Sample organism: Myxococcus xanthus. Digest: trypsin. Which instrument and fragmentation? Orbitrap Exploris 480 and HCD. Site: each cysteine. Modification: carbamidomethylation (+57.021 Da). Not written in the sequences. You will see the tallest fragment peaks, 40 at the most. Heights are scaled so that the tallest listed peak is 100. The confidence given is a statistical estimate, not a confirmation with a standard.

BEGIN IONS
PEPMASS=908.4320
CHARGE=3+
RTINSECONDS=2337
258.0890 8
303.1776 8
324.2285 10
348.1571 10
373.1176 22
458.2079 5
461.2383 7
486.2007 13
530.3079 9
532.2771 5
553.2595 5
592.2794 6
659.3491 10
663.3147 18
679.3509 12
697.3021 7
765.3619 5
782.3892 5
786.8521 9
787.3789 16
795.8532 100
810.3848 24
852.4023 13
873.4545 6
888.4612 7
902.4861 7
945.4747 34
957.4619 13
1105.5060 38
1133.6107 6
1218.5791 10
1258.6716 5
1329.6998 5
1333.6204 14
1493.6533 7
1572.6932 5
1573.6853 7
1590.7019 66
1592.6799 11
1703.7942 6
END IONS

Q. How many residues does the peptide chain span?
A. The peptide is 23 residues long.

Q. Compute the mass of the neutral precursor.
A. 2722.274 Da. Working: subtract the proton mass 1.00728 from the m/z, then multiply by 3.

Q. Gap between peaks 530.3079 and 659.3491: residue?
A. Here the gap is 129.0412, a match for glutamate (E) with its residue mass of 129.0426.

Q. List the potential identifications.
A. FAELMAFPIIPCDLCGTQENLQR
Confidence in the match: strong

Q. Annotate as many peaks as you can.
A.
795.8532	y13^2
1590.7019	y13
1105.5060	y9
945.4747	y8
810.3848	b7
373.1176	int PCD
663.3147	b6
1333.6204	y11
957.4619	y16^2
486.2007	int IPCD
852.4023	y14^2
659.3491	y5
1218.5791	y10
324.2285	int PII
348.1571	b3
530.3079	y4
786.8521	y13-H2O^2
303.1776	y2
258.0890	int PC
888.4612	y7
1573.6853	y13-NH3
1493.6533	y12
461.2383	b4
592.2794	b5
1133.6107	b10
1703.7942	y14
553.2595	y9^2
1572.6932	y13-H2O
782.3892	a7

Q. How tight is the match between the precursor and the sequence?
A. Error in ppm: -6.4 (calculated m/z 908.4378).